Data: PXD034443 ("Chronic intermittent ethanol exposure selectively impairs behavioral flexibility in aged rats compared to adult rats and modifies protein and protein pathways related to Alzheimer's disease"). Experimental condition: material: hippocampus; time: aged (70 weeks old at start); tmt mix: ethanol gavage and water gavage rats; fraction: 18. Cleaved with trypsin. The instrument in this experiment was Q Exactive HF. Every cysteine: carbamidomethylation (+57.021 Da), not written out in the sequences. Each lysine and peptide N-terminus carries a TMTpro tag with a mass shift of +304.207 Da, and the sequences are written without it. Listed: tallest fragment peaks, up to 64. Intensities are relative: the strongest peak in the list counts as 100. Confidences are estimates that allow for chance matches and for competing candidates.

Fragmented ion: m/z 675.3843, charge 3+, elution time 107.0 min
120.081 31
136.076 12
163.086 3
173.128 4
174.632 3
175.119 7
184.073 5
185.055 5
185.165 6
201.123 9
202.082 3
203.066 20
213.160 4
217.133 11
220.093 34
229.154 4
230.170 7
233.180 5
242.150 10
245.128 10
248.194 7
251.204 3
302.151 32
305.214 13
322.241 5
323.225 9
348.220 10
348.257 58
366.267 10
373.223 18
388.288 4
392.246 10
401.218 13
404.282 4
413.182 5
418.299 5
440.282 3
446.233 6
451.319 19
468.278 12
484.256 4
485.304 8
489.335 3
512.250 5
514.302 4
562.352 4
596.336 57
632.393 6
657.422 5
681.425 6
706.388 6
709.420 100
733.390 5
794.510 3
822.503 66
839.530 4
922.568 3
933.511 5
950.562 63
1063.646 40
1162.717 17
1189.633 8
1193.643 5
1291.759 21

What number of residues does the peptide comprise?
15 residues in total.

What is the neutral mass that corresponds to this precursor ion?
A neutral mass of 2023.131 Da follows from (m/z − 1.00728) × 3.

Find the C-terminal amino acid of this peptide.
N = asparagine.

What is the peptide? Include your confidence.
1) YQLLQLVEPFGVISN (prob. 99%)

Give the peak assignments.
120.081 (immonium F) | 136.076 (immonium Y) | 173.128 (int(IS-CO)) | 185.165 (int(LV-CO)) | 201.123 (int(IS)) | 202.082 (y2-H2O) | 203.066 (y2-NH3) | 213.160 (int(LV)) | 217.133 (int(PF-CO)) | 220.093 (y2) | 242.150 (int(QL)) | 245.128 (int(PF)) | 302.151 (int(PFG)) | 305.214 (cleaved tag) | 401.218 (int(PFGV)) | 440.282 (a1) | 468.278 (b1) | 514.302 (int(PFGVI)) | 596.336 (b2) | 681.425 (a3) | 709.420 (b3) | 733.390 (y7) | 794.510 (a4) | 822.503 (b4) | 922.568 (a5) | 950.562 (b5) | 1063.646 (b6) | 1162.717 (b7) | 1291.759 (b8)

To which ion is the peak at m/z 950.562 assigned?
The identity of the m/z 950.562 peak is b5: the first 5 residues (YQLLQ), charge 1+.

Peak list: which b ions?
b1, b2, b3, b4, b5, b6, b7 and b8.